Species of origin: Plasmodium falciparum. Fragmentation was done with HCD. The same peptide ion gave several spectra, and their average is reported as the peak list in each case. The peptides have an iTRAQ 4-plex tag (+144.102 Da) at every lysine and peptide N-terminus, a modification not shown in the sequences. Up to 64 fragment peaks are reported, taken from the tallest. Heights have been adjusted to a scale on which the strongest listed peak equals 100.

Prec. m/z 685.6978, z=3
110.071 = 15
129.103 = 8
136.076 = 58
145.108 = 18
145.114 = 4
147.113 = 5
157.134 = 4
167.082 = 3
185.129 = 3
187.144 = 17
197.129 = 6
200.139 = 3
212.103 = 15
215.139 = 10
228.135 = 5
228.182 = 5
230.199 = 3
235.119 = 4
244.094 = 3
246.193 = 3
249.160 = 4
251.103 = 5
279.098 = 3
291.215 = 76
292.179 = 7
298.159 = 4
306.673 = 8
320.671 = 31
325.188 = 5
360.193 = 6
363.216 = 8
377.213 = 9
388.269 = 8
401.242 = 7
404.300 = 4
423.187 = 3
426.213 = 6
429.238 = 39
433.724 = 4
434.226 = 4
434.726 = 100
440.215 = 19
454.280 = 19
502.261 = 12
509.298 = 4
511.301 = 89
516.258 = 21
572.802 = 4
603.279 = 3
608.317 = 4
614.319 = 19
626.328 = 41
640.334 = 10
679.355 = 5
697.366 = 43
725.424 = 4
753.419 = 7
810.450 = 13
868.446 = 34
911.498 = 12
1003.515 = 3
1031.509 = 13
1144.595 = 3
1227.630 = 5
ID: FHPNIDYLTLADGYK (confidence 99%)
Modifications: only the fixed ones
Share of listed intensity explained: 89%
Bond coverage: 13 of 14
Fragment ions:
b6++	434.726
y3	511.301
y1	291.215
imm Y	136.076
y5	697.366
y4	626.328
b2	429.238
b6	868.446
b4++	320.671
b7++	516.258
internal PNID	440.215
y2	454.280
b9-H2O++	614.319
cleaved tag	145.108
internal LT-CO	187.144
imm H	110.071
internal PN	212.103
b7	1031.509
y6	810.450
y7	911.498
b4	640.334
internal LT	215.139
b5++	377.213
b1	292.179
b5	753.419
a2	401.242
b6-NH3++	426.213
internal LT-H2O	197.129
b9-H2O	1227.630
internal NI	228.135
internal DY-CO	251.103
internal PNI	325.188
y5-H2O	679.355
internal HP	235.119
a5	725.424
internal LA-CO	157.134
y4-H2O	608.317
b8++	572.802
a7	1003.515
internal NI-CO	200.139
internal PNIDY	603.279
b8	1144.595
internal LA	185.129
internal DY	279.098
internal ADG	244.094